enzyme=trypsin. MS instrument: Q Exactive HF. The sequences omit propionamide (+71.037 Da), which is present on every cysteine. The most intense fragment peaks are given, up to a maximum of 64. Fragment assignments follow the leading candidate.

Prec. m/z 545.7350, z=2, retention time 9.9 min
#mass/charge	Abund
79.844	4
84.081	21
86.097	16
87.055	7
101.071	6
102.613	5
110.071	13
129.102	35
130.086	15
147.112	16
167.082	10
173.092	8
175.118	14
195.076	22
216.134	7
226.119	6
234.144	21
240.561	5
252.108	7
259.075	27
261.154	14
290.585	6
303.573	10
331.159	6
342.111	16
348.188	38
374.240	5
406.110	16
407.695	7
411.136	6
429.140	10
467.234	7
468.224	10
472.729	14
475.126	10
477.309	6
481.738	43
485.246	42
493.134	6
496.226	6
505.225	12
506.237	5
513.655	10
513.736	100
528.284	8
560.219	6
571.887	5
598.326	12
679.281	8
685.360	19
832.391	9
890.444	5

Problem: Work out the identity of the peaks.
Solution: y1 +K at 147.112 | y2 +S at 234.144 | y3 +N at 348.188 | y4 +H at 485.246 | y5 +I at 598.326 | y6 +S at 685.360 | y7 +M(ox) at 832.391 | b2 +(pyro)-QM(ox) at 259.075 | b3 +M(ox) at 406.110 | b4 +S at 493.134 | y1-H2O at 129.102 | y1-NH3 at 130.086 | y2-H2O at 216.134 | y3-NH3 at 331.159 | y4-H2O at 467.234 | y4-NH3 at 468.224 | y7-H2O 2+ at 407.695 | b2-CH4SO at 195.076 | b3-CH4SO at 342.111 | b4-CH4SO at 429.140 | b4-H2O at 475.126 | b6-CH4SO at 679.281 | parent-CH4SO 2+ at 513.736 | int HN at 252.108 | imm(K-NH3) at 84.081 | imm(L/I) at 86.097 | imm(N) at 87.055 | imm(Q) at 101.071 | imm(H) at 110.071

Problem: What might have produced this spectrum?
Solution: (pyro)-QM(ox)M(ox)SIHNSK (0.99)

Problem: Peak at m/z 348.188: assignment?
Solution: The signal at m/z 348.188 corresponds to y3, namely the last 3 residues (NSK), charge 1+.

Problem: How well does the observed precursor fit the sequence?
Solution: Against the calculated m/z of 545.7364, the error is -2.6 ppm.

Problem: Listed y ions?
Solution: y1, y2, y3, y4, y5, y6 and y7.